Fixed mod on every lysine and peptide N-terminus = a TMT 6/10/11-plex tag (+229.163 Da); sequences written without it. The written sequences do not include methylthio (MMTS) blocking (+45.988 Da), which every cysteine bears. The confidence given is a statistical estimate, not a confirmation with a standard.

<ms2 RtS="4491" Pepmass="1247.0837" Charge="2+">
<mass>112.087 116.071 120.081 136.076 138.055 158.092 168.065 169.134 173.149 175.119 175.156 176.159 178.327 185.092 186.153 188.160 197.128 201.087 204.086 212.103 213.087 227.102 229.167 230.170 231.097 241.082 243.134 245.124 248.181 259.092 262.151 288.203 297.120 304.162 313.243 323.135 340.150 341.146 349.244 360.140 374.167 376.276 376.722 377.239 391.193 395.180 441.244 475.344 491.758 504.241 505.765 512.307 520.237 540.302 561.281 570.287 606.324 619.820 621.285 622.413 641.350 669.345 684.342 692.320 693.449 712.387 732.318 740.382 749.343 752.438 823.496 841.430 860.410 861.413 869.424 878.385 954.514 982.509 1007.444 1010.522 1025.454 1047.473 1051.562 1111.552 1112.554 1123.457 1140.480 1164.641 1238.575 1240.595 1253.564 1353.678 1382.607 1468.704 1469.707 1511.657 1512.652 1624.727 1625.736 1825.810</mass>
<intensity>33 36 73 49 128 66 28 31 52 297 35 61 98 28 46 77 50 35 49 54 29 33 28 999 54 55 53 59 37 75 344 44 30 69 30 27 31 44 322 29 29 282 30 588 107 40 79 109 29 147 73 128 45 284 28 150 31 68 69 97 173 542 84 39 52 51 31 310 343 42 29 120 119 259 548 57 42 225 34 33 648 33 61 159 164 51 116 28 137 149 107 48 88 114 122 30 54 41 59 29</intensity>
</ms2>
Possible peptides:
1) FYEAELEELDFQ[Deamidated]GATEESR (99%)
Molecular formula: C107[13C]4H162N23[15N]O41 | Mass error: +3.8 ppm | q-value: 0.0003
Peak assignments: 112.087 -> immonium R-NH3 | 120.081 -> immonium F | 136.076 -> immonium Y | 158.092 -> y1-NH3 | 175.119 -> y1 | 201.087 -> int(EA) | 213.087 -> int(TE-H2O) | 230.170 -> whole tag | 231.097 -> int(TE) | 241.082 -> int(EE-H2O) | 243.134 -> int(EL) | 245.124 -> y2-NH3 | 259.092 -> int(EE) | 262.151 -> y2 | 349.244 -> a1 | 360.140 -> int(TEE) | 374.167 -> y3-NH3 | 377.239 -> b1 | 391.193 -> y3 | 512.307 -> a2 | 520.237 -> y4 | 540.302 -> b2 | 621.285 -> y5 | 641.350 -> a3 | 669.345 -> b3 | 692.320 -> y6 | 712.387 -> a4 | 732.318 -> y7-NH3 | 740.382 -> b4 | 749.343 -> y7 | 841.430 -> a5 | 869.424 -> b5 | 878.385 -> y8 | 954.514 -> a6 | 982.509 -> b6 | 1007.444 -> y9-H2O | 1025.454 -> y9 | 1111.552 -> b7 | 1112.554 -> b7 13C | 1123.457 -> y10-NH3 | 1140.480 -> y10 | 1238.575 -> parent-NH3++ | 1240.595 -> b8 | 1253.564 -> y11 | 1353.678 -> b9 | 1382.607 -> y12 | 1468.704 -> b10 | 1469.707 -> b10 13C | 1511.657 -> y13 | 1512.652 -> y13 13C | 1624.727 -> y14 | 1625.736 -> y14 13C

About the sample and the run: This one is from Mus musculus. Conditions of this sample: strain: C57BL/6J; material: quadriceps muscle; extract: TiO2 phosphopeptide enrichment (acetyl-lysine flow-through); sex: male; mixed groups: young, aged, aged + Corylin, pooled reference. Enzyme: trypsin. Spectra were acquired on Orbitrap Fusion Lumos.